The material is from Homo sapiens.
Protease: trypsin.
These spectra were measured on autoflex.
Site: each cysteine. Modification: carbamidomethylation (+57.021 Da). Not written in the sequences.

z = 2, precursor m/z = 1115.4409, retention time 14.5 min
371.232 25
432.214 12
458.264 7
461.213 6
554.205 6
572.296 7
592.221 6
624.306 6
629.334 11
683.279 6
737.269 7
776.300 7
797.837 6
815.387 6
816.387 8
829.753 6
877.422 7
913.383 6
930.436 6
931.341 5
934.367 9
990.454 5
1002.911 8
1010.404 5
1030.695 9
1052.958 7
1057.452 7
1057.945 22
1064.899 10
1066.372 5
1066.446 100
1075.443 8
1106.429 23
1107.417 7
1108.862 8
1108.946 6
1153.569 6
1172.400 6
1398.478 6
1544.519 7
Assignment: KLESGGGGEGGEGT[Phospho]EEEDGAER
Match probability: 90%
Runners-up: -
Formula: C83H133N26O44P
Theoretical neutral mass: 2228.8707 Da
Error: -1.5 ppm
Explained intensity: 52%
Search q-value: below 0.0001
From protein: Protein arginine N-methyltransferase 6 (PRMT6, Q96LA8)
Residues: 8-29
Precursor neutral mass: 2228.867 Da
Peak annotations: 371.232 b3; 432.214 y4; 458.264 b4; 572.296 b6; 629.334 b7; 815.387 b9; 934.367 y8; 1066.446 parent-98^2+; 1106.429 parent-18^2+; 1172.400 y10; 1398.478 y13-17; 1544.519 y14